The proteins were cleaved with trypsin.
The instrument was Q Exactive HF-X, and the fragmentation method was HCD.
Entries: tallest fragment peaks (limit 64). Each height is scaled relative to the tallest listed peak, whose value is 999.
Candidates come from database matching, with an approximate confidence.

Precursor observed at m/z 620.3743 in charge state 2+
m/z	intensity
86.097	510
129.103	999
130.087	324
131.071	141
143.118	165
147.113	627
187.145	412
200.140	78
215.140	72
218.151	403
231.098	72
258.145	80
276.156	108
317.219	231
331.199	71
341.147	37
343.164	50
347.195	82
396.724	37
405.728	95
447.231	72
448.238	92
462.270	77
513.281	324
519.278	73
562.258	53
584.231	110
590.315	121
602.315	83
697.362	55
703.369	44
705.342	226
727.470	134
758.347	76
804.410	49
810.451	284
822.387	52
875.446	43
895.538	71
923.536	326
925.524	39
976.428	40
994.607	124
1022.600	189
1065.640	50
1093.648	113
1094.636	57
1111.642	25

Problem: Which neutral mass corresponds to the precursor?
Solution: Result 1238.734 Da; calc: (m/z − 1.00728) × 2.

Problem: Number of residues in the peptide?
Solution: 11 residues long.

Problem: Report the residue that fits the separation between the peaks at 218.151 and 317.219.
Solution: Measured gap 99.068 versus residue mass 99.068: a match to valine (V).

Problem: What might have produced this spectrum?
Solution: LRQDPSLIVAK, probability 0.99

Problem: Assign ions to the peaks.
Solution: 86.097 = immonium L/I | 129.103 = y1-H2O | 130.087 = y1-NH3 | 147.113 = y1 | 200.140 = y2-H2O | 218.151 = y2 | 317.219 = y3 | 341.147 = internal QDP | 396.724 = b7-H2O^2+ | 405.728 = b7^2+ | 462.270 = b8^2+ | 513.281 = b4 | 697.362 = b6 | 727.470 = y7 | 810.451 = b7 | 895.538 = a8 | 923.536 = b8 | 994.607 = a9 | 1022.600 = b9 | 1065.640 = a10 | 1093.648 = b10

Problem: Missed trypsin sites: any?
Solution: Yes, 1; the enzyme did not cut after R2.

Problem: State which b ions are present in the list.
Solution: b4, b6, b7, b8, b9 and b10.